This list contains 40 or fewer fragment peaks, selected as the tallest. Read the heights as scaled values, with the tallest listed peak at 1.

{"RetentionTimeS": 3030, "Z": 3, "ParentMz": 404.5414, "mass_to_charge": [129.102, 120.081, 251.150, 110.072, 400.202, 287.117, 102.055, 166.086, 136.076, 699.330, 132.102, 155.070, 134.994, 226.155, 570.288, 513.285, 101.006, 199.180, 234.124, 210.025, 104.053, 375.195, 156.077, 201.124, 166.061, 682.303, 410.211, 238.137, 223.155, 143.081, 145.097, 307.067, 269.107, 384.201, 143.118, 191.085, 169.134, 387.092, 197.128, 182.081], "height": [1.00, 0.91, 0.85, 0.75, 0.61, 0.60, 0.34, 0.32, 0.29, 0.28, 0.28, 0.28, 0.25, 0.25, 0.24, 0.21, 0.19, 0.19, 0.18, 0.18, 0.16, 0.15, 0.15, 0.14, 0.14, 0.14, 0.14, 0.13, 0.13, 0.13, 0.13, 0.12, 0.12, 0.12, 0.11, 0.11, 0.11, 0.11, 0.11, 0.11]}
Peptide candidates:
  KPETNEILHM (confident)
Modifications: none
Chemical formula: C52H86N14O17S
Backbone bonds with an ion: 5 of 9
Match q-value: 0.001
Taxon: Homo sapiens
Measured neutral mass: 1210.602 Da
Cleavage: one end was not made by the enzyme
Identified fragments: 102.055 Imm-E; 104.053 Imm-M; 110.072 Imm-H; 226.155 b2; 269.107 y2-H2O; 287.117 y2; 400.202 y3; 513.285 y4; 570.288 b5; 682.303 b6-NH3; 699.330 b6

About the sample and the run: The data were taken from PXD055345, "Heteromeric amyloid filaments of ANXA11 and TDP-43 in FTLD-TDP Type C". Sample species: Homo sapiens. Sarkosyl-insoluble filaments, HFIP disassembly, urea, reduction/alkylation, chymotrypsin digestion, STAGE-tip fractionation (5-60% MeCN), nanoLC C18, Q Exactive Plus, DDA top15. Conditions of this sample: material: prefrontal cortex, sarkosyl-insoluble filament extract; clinical group: FTLD-TDP type C; extract: sarkosyl-insoluble, chymotrypsin digest; fraction: 2. Proteolytic enzyme: chymotrypsin. The instrument was Q Exactive Plus, and the fragmentation method was HCD.